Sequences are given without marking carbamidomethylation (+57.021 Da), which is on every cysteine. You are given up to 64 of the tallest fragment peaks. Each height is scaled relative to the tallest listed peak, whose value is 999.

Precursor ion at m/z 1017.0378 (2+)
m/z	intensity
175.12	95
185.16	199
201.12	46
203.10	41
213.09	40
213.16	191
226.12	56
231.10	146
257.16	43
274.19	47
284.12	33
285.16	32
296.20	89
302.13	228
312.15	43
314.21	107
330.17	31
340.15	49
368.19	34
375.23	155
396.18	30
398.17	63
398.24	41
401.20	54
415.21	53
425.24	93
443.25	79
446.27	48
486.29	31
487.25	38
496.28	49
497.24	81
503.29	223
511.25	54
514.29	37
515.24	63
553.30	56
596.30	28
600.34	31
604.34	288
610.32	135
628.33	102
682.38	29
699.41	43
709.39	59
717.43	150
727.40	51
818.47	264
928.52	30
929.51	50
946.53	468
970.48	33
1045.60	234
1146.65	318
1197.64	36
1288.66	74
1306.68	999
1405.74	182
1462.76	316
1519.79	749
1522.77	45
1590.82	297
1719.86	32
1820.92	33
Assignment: LVTEAGGVCTVQTLTGATVR
Est. probability: 0.99
Formula: C85H149N25O30S
Monoisotopic mass: 2032.0623 Da
Precursor mass error: -0.6 ppm
Explained intensity: 91%
Bond coverage: 18 of 19
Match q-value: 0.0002
Neutral mass: 2032.061 Da
Residues whose order the peaks leave open: L1-V2
Fragment annotation:
1306.68,y12
1519.79,y15
946.53,y9
1146.65,y11
1462.76,y14
1590.82,y16
604.34,y6
818.47,y8
1045.60,y10
302.13,internal TEA
503.29,y5
185.16,a2
213.16,b2
1405.74,y13
375.23,y3
717.43,y7
231.10,internal TE
610.32,b7-H2O
314.21,b3
628.33,b7
175.12,y1
425.24,b4-H2O
296.20,b3-H2O
443.25,b4
1288.66,y12-H2O
709.39,b8-H2O
553.30,b6-H2O
401.20,internal VTEA
727.40,b8
929.51,y9-NH3
496.28,b5-H2O
446.27,y4
274.19,y2
201.12,internal VT
699.41,y7-H2O
257.16,y2-NH3
312.15,internal VTE-H2O
203.10,internal TE-CO
213.09,internal TE-H2O
514.29,b5
284.12,internal TEA-H2O
1820.92,y18
1719.86,y17
285.16,internal AGGV
330.17,internal VTE
600.34,a7
486.29,a5
928.52,y9-H2O

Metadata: Origin (species): Verticillium dahliae JR2. Sample conditions: strain: JR2; material: mycelium; medium: potato dextrose medium; time: 5 days growth; extract: GFP-Trap pull-down eluate. The digest was prepared with trypsin. Spectra from Q Exactive HF. Processing: isotope clusters collapsed and converted to charge 1; other peaks left as measured.